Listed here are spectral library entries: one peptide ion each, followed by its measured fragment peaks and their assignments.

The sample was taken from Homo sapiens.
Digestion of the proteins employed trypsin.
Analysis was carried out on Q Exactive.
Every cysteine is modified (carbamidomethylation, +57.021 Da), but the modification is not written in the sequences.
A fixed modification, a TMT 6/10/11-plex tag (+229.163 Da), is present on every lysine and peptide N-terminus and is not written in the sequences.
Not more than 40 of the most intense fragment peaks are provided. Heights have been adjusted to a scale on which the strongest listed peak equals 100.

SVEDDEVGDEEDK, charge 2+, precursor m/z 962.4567
110.071; I=12
115.050; I=6
136.075; I=6
173.149; I=13
175.119; I=30
186.152; I=12
211.008; I=7
230.170; I=100 = cleaved tag
248.180; I=7
289.207; I=11 = a1
317.201; I=33 = b1
332.618; I=6
341.774; I=5
376.275; I=49 = y1
383.948; I=5
388.275; I=8 = a2
401.848; I=6
416.270; I=11 = b2
456.292; I=6
491.302; I=14 = y2
545.312; I=18 = b3
657.350; I=7
660.337; I=29 = b4
749.388; I=17 = y4
757.349; I=6 = b5-H2O
759.496; I=6
775.363; I=37 = b5
783.218; I=6
876.413; I=11 = a6
904.409; I=25 = b6
921.437; I=14 = y6
953.455; I=7 = precursor-H2O++
975.483; I=7 = a7
1003.477; I=12 = b7
1020.499; I=9 = y7
1149.545; I=6 = y8
1175.526; I=16 = b9
1181.432; I=6
1264.568; I=7 = y9
1493.594; I=6
Certainty: firm, 99%